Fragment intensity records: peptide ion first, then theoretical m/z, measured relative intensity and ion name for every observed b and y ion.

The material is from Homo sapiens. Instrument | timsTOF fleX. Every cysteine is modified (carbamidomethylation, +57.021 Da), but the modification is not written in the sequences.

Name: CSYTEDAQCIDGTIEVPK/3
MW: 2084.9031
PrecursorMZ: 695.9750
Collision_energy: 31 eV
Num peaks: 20
244.166 251 y2
293.184 468 y5(2+)
411.133 305 b3
472.277 728 y4
486.274 541 y9(2+)
512.181 379 b4
566.289 521 y10(2+)
585.361 512 y5
630.319 344 y11(2+)
641.224 379 b5
686.408 148 y6
743.430 384 y7
756.250 659 b6
827.288 404 b7
858.457 999 y8
955.346 325 b8
971.541 507 y9
1115.377 364 b9
1131.571 280 y10
1259.630 138 y11

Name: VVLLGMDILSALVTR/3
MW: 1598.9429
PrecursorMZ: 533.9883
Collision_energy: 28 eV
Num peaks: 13
375.235 395 y3
425.312 401 b4
482.334 599 b5
488.319 999 y4
494.295 52 y9(2+)
559.356 349 y5
646.388 650 y6
728.401 780 b7
759.472 525 y7
841.485 239 b8
872.556 333 y8
954.569 338 b9
987.583 650 y9

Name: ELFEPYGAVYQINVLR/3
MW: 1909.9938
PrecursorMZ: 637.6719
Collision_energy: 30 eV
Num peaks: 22
288.203 266 y2
371.732 380 y6(2+)
390.202 467 b3
453.264 358 y7(2+)
501.314 436 y4
502.798 262 y8(2+)
519.245 284 b4
614.398 999 y5
616.298 48 b5
696.885 733 y12(2+)
742.457 589 y6
779.361 157 b6
836.383 340 b7
905.520 611 y7
907.420 672 b8
1004.589 253 y8
1006.488 349 b9
1132.647 209 y10
1169.551 484 b10
1297.610 188 b11
1392.763 249 y12
1410.694 292 b12

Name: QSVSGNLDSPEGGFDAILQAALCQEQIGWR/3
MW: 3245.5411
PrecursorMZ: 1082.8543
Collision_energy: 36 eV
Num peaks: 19
315.166 749 b3
402.198 999 b4
418.220 591 y3
531.304 450 y4
538.751 724 y8(2+)
573.263 475 b6
659.362 533 y5
666.330 516 y11(2+)
730.359 833 y12(2+)
788.405 491 y6
801.374 433 b8
843.443 325 y14(2+)
888.406 558 b9
916.464 433 y7
936.475 682 y16(2+)
1076.494 308 y8
1131.552 458 y20(2+)
1189.578 733 y9
1260.615 216 y10

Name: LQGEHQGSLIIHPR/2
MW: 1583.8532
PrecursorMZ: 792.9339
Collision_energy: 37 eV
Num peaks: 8
409.231 999 y3
565.273 579 b5
635.399 859 y5
693.331 476 b6
892.536 486 y8
950.469 299 b9
1020.595 570 y9
1157.654 523 y10

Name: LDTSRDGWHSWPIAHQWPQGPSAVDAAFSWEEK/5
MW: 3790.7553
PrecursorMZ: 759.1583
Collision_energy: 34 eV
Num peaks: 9
405.198 546 y3
578.263 999 b10(2+)
591.277 79 y4
671.302 525 b11(2+)
678.309 395 y5
688.326 554 b6
825.378 453 y6
896.415 338 y7
1082.479 654 y9

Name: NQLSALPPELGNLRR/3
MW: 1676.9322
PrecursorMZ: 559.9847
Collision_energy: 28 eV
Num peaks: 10
243.109 310 b2
443.225 158 b4
477.778 183 y8(2+)
526.304 999 y9(2+)
582.846 485 y10(2+)
618.365 306 y11(2+)
661.881 975 y12(2+)
718.423 633 y13(2+)
728.453 98 y6
1051.601 172 y9

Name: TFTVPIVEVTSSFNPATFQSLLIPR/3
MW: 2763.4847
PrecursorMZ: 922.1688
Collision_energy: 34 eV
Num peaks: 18
272.172 554 y2
350.171 601 b3
385.256 209 y3
449.239 756 b4
498.340 635 y4
611.424 574 y5
621.864 432 y11(2+)
678.885 668 y12(2+)
698.456 344 y6
758.445 574 b7
826.515 338 y7
839.452 999 y15(2+)
887.487 236 b8
973.583 331 y8
986.556 67 b9
1074.631 749 y9
1087.603 189 b10
1158.634 472 y21(2+)

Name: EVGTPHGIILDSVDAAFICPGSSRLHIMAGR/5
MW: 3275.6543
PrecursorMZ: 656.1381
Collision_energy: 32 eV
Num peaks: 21
547.302 76 y5
564.309 380 y10(2+)
592.819 304 y11(2+)
610.320 419 b12(2+)
621.299 243 b6
641.346 890 y12(2+)
684.361 500 y6
717.367 371 b14(2+)
721.361 999 y13(2+)
752.886 433 b15(2+)
777.903 409 y14(2+)
788.404 319 b16(2+)
791.405 328 b8
851.437 200 y15(2+)
886.956 395 y16(2+)
904.489 328 b9
922.475 300 y17(2+)
979.988 333 y18(2+)
1184.632 133 y11
1219.632 157 b12
1575.801 262 b16

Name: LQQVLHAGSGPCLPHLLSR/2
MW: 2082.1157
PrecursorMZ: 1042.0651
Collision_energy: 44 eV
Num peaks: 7
375.235 919 y3
582.361 592 b5
722.431 663 y6
790.457 999 b7
934.510 389 b9
991.532 645 b10
995.545 433 y8

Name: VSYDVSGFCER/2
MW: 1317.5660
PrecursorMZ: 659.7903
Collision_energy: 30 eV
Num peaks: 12
464.192 417 y3
465.198 329 b4
564.266 560 b5
611.261 396 y4
668.282 84 y5
708.320 240 b7
755.314 999 y6
854.383 122 y7
855.388 169 b8
969.409 329 y8
1132.473 135 y9
1219.505 207 y10

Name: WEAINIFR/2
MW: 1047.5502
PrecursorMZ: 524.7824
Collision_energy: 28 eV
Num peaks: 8
316.129 769 b2
387.166 643 b3
435.271 482 y3
500.250 310 b4
549.314 999 y4
662.398 436 y5
733.436 838 y6
862.478 471 y7

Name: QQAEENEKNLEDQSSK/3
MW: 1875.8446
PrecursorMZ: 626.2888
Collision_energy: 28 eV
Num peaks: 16
234.145 382 y2
321.177 362 y3
328.162 382 b3
449.235 469 y4
457.204 503 b4
564.262 389 y5
589.288 684 y10(2+)
646.310 523 y11(2+)
693.305 510 y6
700.290 228 b6
710.831 892 y12(2+)
775.352 925 y13(2+)
806.389 563 y7
810.871 999 y14(2+)
920.432 369 y8
1048.527 141 y9